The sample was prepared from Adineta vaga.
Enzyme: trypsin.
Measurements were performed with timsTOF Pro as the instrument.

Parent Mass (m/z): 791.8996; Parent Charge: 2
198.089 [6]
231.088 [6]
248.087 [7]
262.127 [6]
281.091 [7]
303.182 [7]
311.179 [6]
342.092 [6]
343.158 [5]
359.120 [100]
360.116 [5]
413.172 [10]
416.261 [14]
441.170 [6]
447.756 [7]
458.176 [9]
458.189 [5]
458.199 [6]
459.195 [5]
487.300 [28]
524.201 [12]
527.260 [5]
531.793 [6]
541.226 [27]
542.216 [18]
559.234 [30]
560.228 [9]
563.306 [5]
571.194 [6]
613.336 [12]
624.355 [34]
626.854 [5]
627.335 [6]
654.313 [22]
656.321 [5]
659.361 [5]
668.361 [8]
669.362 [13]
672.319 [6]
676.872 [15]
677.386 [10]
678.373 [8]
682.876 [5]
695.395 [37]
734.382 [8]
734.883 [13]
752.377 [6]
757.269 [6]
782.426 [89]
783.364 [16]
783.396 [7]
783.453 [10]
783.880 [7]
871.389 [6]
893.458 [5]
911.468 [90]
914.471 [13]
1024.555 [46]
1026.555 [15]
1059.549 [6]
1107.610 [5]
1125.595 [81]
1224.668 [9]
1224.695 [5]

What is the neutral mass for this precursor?
Applying (m/z − 1.00728) × 2 yields 1581.785 Da.

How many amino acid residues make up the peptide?
It has 14 residues.

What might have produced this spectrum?
DDQVTIESAHAIQR
Probability correct: 99%
Other possibilities: -

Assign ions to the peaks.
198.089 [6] unassigned
231.088 [6] unassigned
248.087 [7] unassigned
262.127 [6] unassigned
281.091 [7] unassigned
303.182 [7] y2
311.179 [6] unassigned
342.092 [6] b3-NH3
343.158 [5] unassigned
359.120 [100] b3
360.116 [5] unassigned
413.172 [10] unassigned
416.261 [14] y3
441.170 [6] unassigned
447.756 [7] unassigned
458.176 [9] unassigned
458.189 [5] b4
458.199 [6] unassigned
459.195 [5] unassigned
487.300 [28] y4
524.201 [12] unassigned
527.260 [5] unassigned
531.793 [6] unassigned
541.226 [27] b5-H2O
542.216 [18] b5-NH3
559.234 [30] b5
560.228 [9] unassigned
563.306 [5] y10++
571.194 [6] unassigned
613.336 [12] unassigned
624.355 [34] y5
626.854 [5] unassigned
627.335 [6] unassigned
654.313 [22] b6-H2O
656.321 [5] unassigned
659.361 [5] unassigned
668.361 [8] y12-NH3++
669.362 [13] unassigned
672.319 [6] b6
676.872 [15] y12++
677.386 [10] unassigned
678.373 [8] y6-NH3
682.876 [5] unassigned
695.395 [37] y6
734.382 [8] y13++
734.883 [13] y13++ isotope
752.377 [6] unassigned
757.269 [6] unassigned
782.426 [89] y7
783.364 [16] unassigned
783.396 [7] unassigned
783.453 [10] unassigned
783.880 [7] unassigned
871.389 [6] unassigned
893.458 [5] y8-H2O
911.468 [90] y8
914.471 [13] unassigned
1024.555 [46] y9
1026.555 [15] unassigned
1059.549 [6] unassigned
1107.610 [5] unassigned
1125.595 [81] y10
1224.668 [9] y11
1224.695 [5] unassigned

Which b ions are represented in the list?
b3, b4, b5 and b6.

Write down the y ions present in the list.
y2, y3, y4, y5, y6, y7, y8, y9, y10, y11, y12 and y13.